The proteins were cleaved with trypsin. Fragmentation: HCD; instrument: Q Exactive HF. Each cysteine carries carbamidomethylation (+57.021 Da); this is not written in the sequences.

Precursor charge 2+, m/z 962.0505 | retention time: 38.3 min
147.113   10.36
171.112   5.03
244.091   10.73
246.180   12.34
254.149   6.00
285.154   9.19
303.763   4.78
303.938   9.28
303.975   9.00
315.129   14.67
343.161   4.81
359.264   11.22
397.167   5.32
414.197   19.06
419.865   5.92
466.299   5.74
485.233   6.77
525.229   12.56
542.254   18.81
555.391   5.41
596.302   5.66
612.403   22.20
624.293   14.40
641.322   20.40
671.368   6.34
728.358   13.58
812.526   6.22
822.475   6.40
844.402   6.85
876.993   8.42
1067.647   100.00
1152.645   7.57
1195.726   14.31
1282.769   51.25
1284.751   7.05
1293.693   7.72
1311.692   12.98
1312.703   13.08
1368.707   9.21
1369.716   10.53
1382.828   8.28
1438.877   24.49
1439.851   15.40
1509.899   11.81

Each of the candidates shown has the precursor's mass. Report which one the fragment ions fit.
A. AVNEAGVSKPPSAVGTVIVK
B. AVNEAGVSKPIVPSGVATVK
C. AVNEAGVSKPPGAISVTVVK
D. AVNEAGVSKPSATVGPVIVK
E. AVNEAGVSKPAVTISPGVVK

Candidate D.

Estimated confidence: high, 99%
Annotation:
147.113 y1
171.112 b2
244.091 int(NE)
246.180 y2
254.149 int(VGP)
285.154 b3
315.129 int(NEA)
343.161 int(VNE)
359.264 y3
397.167 b4-17
414.197 b4
485.233 b5
525.229 b6-17
542.254 b6
555.391 y5
612.403 y6
624.293 b7-17
641.322 b7
728.358 b8
812.526 y8
876.993 y18(2+)
1067.647 y11
1195.726 y12
1282.769 y13
1293.693 b14-18
1311.692 b14
1312.703 b14+i
1368.707 b15
1369.716 b15+i
1438.877 y15
1509.899 y16